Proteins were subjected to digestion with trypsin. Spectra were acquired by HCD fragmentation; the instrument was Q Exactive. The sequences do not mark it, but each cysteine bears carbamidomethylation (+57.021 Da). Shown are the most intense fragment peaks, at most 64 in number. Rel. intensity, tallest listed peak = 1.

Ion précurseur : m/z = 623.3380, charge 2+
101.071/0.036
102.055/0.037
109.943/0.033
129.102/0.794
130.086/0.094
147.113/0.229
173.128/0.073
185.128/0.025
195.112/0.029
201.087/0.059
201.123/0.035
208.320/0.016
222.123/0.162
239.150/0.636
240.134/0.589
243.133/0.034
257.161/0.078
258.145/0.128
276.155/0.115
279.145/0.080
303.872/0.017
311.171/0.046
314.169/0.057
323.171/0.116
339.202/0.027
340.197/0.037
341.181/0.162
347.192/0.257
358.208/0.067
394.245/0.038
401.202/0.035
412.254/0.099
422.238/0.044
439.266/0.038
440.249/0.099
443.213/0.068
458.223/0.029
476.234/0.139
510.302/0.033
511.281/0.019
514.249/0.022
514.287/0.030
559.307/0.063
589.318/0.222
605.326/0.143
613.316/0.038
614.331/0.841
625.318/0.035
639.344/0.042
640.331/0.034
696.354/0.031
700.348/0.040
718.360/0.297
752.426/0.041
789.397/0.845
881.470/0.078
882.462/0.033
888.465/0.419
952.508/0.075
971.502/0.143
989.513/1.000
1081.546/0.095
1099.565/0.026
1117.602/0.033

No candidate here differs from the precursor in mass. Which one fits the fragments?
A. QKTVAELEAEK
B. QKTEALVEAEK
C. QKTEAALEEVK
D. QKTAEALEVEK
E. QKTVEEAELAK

Answer: A
Series b and y, matched ions: 14 for A, 11 for B, 8 for C, 9 for D and 10 for E.

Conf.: very high
Peaks accounted for: 101.071 [a1], 102.055 [imm E], 129.102 [y1-H2O], 130.086 [y1-NH3], 147.113 [y1], 173.128 [int TV-CO], 201.087 [int AE], 201.123 [int TV], 239.150 [b2-H2O], 240.134 [b2-NH3], 243.133 [int EL], 257.161 [b2], 258.145 [y2-H2O], 276.155 [y2], 314.169 [int AEL], 340.197 [b3-H2O], 341.181 [b3-NH3], 347.192 [y3], 358.208 [b3], 401.202 [int TVAE], 439.266 [b4-H2O], 440.249 [b4-NH3], 443.213 [int AELE], 458.223 [y4-H2O], 476.234 [y4], 510.302 [b5-H2O], 559.307 [y10^2], 589.318 [y5], 614.331 [parent-H2O^2], 639.344 [b6-H2O], 640.331 [b6-NH3], 700.348 [y6-H2O], 718.360 [y6], 752.426 [b7-H2O], 789.397 [y7], 881.470 [b8-H2O], 882.462 [b8-NH3], 888.465 [y8], 952.508 [b9-H2O], 971.502 [y9-H2O], 989.513 [y9], 1081.546 [b10-H2O], 1099.565 [b10], 1117.602 [y10]